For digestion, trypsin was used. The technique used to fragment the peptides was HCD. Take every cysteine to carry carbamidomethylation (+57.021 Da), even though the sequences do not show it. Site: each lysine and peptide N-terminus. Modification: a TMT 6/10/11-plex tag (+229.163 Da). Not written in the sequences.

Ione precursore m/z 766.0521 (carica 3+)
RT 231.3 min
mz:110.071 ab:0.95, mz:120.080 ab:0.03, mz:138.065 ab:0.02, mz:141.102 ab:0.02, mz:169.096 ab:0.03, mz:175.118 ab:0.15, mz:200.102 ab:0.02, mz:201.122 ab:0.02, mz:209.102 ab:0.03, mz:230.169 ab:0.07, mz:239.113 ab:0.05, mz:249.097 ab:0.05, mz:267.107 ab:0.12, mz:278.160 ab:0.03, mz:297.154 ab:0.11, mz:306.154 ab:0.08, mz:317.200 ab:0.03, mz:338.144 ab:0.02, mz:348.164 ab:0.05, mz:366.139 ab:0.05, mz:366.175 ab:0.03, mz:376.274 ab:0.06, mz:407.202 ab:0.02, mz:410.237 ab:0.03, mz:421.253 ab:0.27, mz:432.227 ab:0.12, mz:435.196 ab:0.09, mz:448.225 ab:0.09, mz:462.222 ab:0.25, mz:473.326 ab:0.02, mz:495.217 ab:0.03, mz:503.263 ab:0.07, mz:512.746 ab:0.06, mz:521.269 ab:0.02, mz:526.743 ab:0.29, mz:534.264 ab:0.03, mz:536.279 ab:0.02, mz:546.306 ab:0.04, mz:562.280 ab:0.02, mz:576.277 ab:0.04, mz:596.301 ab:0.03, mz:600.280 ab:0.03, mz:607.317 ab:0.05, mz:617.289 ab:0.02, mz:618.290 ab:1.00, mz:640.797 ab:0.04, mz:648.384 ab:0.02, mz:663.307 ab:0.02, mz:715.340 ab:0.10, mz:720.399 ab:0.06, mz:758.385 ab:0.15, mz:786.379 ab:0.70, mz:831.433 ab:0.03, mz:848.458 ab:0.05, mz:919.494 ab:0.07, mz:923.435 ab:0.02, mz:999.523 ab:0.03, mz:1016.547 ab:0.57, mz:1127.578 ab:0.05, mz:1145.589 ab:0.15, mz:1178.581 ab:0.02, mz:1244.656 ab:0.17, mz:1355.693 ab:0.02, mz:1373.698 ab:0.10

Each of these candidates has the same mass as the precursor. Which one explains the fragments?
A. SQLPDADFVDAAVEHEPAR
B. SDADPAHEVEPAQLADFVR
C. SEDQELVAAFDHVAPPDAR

Final answer: B, SDADPAHEVEPAQLADFVR. The counts of b and y ions that match are 2 for A, 22 for B and 3 for C.

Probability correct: 99%
Assignments: 618.29 b4; 110.07 immonium H; 786.38 b6; 1016.55 y9; 526.74 b8(2+); 421.25 y3; 462.22 b7(2+); 1244.66 y11; 175.12 y1; 1145.59 y10; 758.39 a6; 432.23 b2; 267.11 HE internal; 297.15 PAQ internal; 715.34 b5; 1373.70 y12; 435.20 PAHE internal; 306.15 PAH internal; 230.17 cleaved tag; 503.26 b3; 919.49 y8; 720.40 y6; 249.10 HE-H2O internal; 348.16 HEV-H2O internal; 239.11 HE-CO internal; 1127.58 y10-H2O; 607.32 y5; 848.46 y7; 576.28 b9(2+); 640.80 b10(2+); 534.26 PAHEV internal; 600.28 b4-H2O; 596.30 PAQLAD internal; 169.10 PA internal; 410.24 PAQL internal; 495.22 HEVE internal; 999.52 y9-NH3; 831.43 y7-NH3; 366.18 HEV internal; 317.20 b1; 120.08 immonium F; 209.10 AH internal; 141.10 PA-CO internal; 1355.69 y12-H2O; 663.31 PAHEVE internal; 338.14 AHE internal; 536.28 y4; 923.44 b7; 200.10 AQ internal